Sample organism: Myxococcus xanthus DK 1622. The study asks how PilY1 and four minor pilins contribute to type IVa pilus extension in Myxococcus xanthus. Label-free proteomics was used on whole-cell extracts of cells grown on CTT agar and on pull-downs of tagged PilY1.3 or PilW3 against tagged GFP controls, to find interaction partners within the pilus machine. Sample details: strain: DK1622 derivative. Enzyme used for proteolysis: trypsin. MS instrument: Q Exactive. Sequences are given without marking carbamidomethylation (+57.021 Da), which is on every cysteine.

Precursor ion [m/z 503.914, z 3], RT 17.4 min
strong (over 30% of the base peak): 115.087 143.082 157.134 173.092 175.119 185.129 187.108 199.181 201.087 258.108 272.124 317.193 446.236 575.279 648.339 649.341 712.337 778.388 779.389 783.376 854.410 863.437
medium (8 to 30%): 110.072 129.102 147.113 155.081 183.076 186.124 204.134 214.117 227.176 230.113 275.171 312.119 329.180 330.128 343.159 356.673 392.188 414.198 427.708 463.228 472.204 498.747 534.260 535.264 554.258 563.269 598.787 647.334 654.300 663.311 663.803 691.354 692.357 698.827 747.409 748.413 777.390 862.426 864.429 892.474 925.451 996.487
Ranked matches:
1) LAEAEAAAAHEPSSR	0.99
Calculated mass: 1508.7219 Da; Share of listed intensity explained: 39%; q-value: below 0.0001; Protein's organism: Myxococcus xanthus; Observed mass: 1508.720 Da
Annotated peaks: 175.12 is y1, 446.24 is y4, 575.28 is y5, 712.34 is y6, 356.67 is y6^2, 783.38 is y7, 392.19 is y7^2, 854.41 is y8, 427.71 is y8^2, 925.45 is y9, 463.23 is y9^2, 996.49 is y10, 498.75 is y10^2, 563.27 is y11^2, 598.79 is y12^2, 663.31 is y13^2, 698.83 is y14^2, 185.13 is b2, 554.26 is y11-18^2, 654.30 is y13-18^2, 157.13 is a2, 214.12 is internal-AAA, 272.12 is internal-AEA, 312.12 is internal-EAE-18, 330.13 is internal-EAE, 343.16 is internal-AEAA, 110.07 is H immonium